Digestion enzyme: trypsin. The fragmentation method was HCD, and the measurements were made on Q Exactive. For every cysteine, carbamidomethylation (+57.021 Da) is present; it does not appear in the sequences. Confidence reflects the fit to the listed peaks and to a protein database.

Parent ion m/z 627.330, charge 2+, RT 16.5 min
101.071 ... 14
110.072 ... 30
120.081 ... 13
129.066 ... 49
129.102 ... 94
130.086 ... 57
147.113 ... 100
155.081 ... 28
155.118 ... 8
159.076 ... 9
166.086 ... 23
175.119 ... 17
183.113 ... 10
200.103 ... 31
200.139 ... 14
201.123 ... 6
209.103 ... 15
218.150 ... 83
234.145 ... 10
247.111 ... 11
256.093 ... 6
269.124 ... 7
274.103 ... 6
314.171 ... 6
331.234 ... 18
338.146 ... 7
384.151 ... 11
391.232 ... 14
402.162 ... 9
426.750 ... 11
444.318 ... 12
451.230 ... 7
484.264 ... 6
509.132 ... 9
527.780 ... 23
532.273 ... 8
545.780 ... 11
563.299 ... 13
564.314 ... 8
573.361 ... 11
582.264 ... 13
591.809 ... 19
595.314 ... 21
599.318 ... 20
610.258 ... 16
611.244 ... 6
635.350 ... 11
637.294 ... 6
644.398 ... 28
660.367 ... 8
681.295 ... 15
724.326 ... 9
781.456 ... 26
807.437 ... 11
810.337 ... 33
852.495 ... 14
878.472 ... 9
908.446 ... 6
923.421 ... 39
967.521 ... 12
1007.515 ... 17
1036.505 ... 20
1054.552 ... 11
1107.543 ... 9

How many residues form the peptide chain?
The peptide has 13 residues.

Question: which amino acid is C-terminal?
It is lysine (K).

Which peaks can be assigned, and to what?
147.113 is y1 | 218.150 is y2 | 331.234 is y3 | 444.318 is y4 | 573.361 is y5 | 644.398 is y6 | 781.456 is y7 | 391.232 is y7++ | 852.495 is y8 | 426.750 is y8++ | 967.521 is y9 | 484.264 is y9++ | 1054.552 is y10 | 527.780 is y10++ | 563.299 is y11++ | 591.809 is y12++ | 129.066 is b2 | 200.103 is b3 | 402.162 is b5 | 610.258 is b7 | 681.295 is b8 | 810.337 is b9 | 923.421 is b10 | 1036.505 is b11 | 1107.543 is b12 | 129.102 is y1-H2O | 130.086 is y1-NH3 | 200.139 is y2-H2O | 201.123 is y2-NH3 | 269.124 is b4-H2O | 384.151 is b5-H2O | 101.071 is a2 | 582.264 is a7 | 159.076 is internal-AS | 209.103 is internal-AH | 256.093 is internal-ASD-H2O | 274.103 is internal-ASD | 314.171 is internal-AEL | 338.146 is internal-HAE | 451.230 is internal-HAEL | 110.072 is imm. H

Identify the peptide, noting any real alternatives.
AGASDAHAELLAK
How sure: very strong, 99%